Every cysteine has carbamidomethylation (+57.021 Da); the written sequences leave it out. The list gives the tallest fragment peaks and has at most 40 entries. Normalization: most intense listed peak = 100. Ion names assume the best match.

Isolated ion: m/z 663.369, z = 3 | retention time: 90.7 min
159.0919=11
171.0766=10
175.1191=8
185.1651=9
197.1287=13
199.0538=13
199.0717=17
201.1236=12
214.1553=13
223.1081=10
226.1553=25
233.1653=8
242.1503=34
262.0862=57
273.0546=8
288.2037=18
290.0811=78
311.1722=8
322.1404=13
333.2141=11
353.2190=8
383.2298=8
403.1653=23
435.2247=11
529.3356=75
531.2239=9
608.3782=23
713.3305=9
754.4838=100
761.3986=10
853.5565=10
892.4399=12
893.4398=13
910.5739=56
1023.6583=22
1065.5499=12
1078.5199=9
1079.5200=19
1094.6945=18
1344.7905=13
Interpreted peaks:
* 333.21 = y3
* 529.34 = y5
* 754.48 = y7
* 853.56 = y8
* 910.57 = y9
* 1023.66 = y10
* 1094.69 = y11
* 1344.79 = y13
* 290.08 = b2
* 403.17 = b3
* 531.22 = b4
* 1078.52 = b9
* 713.33 = b6-H2O
* 262.09 = a2
* 197.13 = VP internal
* 201.12 = LS internal
* 214.16 = IQ-CO internal
* 226.16 = PK internal
* 242.15 = IQ internal
* 322.14 = SYA internal
* 383.23 = PVSV internal
* 435.22 = LSYA internal
* 608.38 = PKPVSV internal
Call: CEIQLSYAIGVPKPVSVK - 0.99
Calculated mass: 1987.0812 Da | Explained intensity: 77% | Bonds covered: 11 of 17 | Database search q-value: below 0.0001 | Source protein: S-adenosylmethionine synthase (metK, Q8RGE5) | Protein's organism: Fusobacterium nucleatum

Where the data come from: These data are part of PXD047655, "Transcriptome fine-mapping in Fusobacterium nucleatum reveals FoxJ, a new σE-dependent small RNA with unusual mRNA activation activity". The sample under study is from Fusobacterium nucleatum subsp. nucleatum ATCC 23726. Conditions of this sample: strain: ATCC 23726; material: cells; genome: NZ_CP028109.1. The enzyme used for digestion was trypsin. Mass spectrometer Orbitrap Fusion, fragmentation HCD.